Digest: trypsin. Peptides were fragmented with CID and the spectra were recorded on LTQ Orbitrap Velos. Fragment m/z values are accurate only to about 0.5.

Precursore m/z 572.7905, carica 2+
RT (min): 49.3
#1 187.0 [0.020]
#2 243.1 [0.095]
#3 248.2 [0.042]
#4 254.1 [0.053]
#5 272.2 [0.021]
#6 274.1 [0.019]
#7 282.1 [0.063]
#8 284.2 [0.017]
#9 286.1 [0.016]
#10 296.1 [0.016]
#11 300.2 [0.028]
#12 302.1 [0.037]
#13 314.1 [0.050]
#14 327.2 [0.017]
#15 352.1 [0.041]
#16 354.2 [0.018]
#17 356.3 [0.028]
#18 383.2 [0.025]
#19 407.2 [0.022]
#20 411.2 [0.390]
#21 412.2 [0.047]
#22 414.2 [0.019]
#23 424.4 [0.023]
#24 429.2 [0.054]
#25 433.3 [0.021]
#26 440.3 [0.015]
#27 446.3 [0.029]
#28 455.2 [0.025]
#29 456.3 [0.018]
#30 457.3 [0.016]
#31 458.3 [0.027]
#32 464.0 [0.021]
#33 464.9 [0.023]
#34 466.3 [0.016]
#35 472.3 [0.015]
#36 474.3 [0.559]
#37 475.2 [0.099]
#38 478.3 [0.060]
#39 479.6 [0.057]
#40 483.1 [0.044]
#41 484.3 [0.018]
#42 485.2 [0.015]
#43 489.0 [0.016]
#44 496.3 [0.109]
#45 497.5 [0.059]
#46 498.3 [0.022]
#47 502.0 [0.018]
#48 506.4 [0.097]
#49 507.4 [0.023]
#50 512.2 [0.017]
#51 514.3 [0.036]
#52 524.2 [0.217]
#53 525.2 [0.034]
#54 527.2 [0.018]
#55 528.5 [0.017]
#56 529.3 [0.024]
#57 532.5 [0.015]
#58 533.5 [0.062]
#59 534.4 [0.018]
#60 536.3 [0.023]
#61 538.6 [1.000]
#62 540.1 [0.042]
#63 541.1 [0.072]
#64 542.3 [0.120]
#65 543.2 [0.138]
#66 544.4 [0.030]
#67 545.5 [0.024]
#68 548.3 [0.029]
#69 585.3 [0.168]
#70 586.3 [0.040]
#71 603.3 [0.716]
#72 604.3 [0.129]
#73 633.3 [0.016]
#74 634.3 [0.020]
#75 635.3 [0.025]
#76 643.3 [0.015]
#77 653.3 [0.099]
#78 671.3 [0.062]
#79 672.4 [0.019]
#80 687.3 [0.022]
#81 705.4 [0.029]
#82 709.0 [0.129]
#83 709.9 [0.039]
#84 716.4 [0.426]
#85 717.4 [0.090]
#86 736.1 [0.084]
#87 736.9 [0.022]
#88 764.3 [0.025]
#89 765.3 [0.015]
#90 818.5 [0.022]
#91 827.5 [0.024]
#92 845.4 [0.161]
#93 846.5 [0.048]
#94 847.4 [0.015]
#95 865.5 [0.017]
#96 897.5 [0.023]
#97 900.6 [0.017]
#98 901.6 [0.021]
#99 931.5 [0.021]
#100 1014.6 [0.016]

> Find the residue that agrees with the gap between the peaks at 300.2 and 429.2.
They sit 129.0 apart, and that matches glutamate (E) (residue mass 129.0).

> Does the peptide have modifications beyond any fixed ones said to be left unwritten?
No.

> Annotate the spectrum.
| m/z | ion |
|---|---|
| 187.0 | b2 |
| 248.2 | y2 |
| 272.2 | a3 |
| 282.1 | b3-H2O |
| 300.2 | b3 |
| 411.2 | b4-H2O |
| 429.2 | b4 |
| 474.3 | y4 |
| 475.2 | y4 M+1 |
| 514.3 | a5 |
| 524.2 | b5-H2O |
| 525.2 | b5-H2O M+1 |
| 542.3 | b5 |
| 585.3 | y5-H2O |
| 603.3 | y5 |
| 604.3 | y5 M+1 |
| 653.3 | b6-H2O |
| 671.3 | b6 |
| 672.4 | b6 M+1 |
| 716.4 | y6 |
| 717.4 | y6 M+1 |
| 827.5 | y7-H2O |
| 845.4 | y7 |
| 846.5 | y7 M+1 |
| 897.5 | b8 |

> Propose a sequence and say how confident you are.
EGLEIEPETK (confidence 0.99)